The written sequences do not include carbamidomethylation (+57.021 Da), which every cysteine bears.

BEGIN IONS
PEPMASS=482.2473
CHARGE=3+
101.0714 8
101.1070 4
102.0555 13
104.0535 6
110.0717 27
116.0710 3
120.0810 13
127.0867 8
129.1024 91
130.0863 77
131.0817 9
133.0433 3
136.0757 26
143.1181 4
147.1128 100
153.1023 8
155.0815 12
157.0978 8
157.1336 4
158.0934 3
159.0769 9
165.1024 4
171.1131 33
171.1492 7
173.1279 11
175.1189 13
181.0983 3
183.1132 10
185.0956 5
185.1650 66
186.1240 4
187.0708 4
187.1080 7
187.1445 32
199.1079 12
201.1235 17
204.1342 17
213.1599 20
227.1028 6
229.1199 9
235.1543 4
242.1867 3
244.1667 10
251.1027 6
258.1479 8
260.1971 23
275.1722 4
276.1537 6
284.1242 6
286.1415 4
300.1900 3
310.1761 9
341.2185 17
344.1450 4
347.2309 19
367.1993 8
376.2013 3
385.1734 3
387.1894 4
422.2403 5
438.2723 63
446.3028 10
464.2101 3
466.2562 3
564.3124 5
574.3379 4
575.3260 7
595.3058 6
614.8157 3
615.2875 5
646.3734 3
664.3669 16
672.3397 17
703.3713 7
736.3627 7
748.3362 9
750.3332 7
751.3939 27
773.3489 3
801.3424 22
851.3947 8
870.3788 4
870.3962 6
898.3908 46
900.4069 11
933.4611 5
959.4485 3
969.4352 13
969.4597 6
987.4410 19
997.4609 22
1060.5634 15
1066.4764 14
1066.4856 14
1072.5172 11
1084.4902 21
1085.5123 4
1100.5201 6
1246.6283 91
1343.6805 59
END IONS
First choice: TPGEEREAEVSLK
How sure: very strong, 99%
Not ruled out: -
Chemical formula: C60H101N17O24 | Calculated monoisotopic mass: 1443.7205 Da | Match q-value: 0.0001 | Measured neutral mass: 1443.720 Da | Stretches of unproven order: E5-E7, E9-V10
Fragment ions: imm(K) (101.1070) | imm(E) (102.0555) | y1-H2O (129.1024) | y1-NH3 (130.0863) | y1 (147.1128) | a2 (171.1131) | b2-H2O (181.0983) | b2 (199.1079) | y2-H2O (242.1867) | y2 (260.1971) | internal PGE (284.1242) | internal VSL (300.1900) | y3 (347.2309) | b4 (385.1734) | internal AEVS (387.1894) | y10++ (595.3058) | y11-H2O++ (614.8157) | y6 (646.3734) | y12++ (672.3397) | b8 (870.3962) | y9 (1060.5634) | y11 (1246.6283) | y12 (1343.6805)

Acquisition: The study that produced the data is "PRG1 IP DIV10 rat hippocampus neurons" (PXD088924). The origin of the sample is Rattus norvegicus. Recorded for this sample: material: primary hippocampal neurons, immunoprecipitate; time: 10 days in vitro. Enzyme: trypsin. Data acquired on Q Exactive HF-X. Fragment m/z values are singly charged equivalents where a charge could be assigned, and as recorded otherwise.